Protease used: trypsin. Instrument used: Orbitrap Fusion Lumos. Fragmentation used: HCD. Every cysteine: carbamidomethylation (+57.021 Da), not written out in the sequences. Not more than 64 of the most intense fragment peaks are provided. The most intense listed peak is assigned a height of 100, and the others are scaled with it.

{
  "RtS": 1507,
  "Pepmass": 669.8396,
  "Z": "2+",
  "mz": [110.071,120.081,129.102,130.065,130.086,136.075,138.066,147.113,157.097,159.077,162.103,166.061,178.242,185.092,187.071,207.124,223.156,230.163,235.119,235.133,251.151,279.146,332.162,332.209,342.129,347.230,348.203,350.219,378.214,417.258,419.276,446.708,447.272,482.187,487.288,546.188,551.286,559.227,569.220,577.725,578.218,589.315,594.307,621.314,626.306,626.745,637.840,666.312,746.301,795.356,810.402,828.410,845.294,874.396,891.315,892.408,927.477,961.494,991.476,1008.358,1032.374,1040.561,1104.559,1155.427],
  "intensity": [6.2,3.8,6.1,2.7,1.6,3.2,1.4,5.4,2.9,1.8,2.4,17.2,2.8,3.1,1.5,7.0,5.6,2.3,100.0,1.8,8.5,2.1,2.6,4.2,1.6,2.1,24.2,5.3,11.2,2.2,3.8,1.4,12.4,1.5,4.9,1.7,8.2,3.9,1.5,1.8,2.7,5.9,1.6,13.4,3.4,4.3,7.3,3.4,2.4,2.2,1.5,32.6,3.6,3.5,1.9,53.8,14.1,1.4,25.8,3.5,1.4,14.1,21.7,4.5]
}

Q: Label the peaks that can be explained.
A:
147.113 → y1+ +K
347.230 → y3+ +SL
551.286 → y5+ +GM[Oxidation]
666.312 → y6+ +D
795.356 → y7+ +E
892.408 → y8+ +P
446.708 → y8++
991.476 → y9+ +V
1104.559 → y10+ +I
621.314 → y11++ +H
235.119 → b2+ +PH
348.203 → b3+ +I
447.272 → b4+ +V
129.102 → y1-H2O+
130.086 → y1-NH3+
487.288 → y5-CH4SO+
828.410 → y8-CH4SO+
874.396 → y8-H2O+
927.477 → y9-CH4SO+
1040.561 → y10-CH4SO+
589.315 → y11-CH4SO++
207.124 → a2+
419.276 → a4+
637.840 → precursor-CH4SO++
223.156 → int(HI-CO)
251.151 → int(HI)
342.129 → int(PED)
350.219 → int(HIV)
546.188 → int(PEDGM[Oxidation])
110.071 → imm. H

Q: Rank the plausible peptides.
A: PHIVPEDGM[Oxidation]SLK (confident, 99%)